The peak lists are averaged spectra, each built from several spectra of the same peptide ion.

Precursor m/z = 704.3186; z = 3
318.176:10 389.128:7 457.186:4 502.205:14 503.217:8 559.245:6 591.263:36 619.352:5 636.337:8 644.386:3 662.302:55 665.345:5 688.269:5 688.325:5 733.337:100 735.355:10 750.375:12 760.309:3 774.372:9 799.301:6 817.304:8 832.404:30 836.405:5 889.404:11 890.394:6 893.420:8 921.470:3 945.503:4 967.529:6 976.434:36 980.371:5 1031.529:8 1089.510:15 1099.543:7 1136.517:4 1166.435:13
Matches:
- GTDDIGEEYADLVAASEEAR | 99%
PTMs: none; Molecular formula: C87H135N23O38; Calculated monoisotopic mass: 2109.9338 Da
Peak annotations: 389.128 (b4); 502.205 (b5); 503.217 (b5 iso1); 591.263 (y5); 662.302 (y6); 688.269 (b7); 733.337 (y7); 799.301 (b8-18); 817.304 (b8); 832.404 (y8); 945.503 (y9); 980.371 (b9); 1166.435 (b11)

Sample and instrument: Organism: Zea mays. Peptides were fragmented with CID.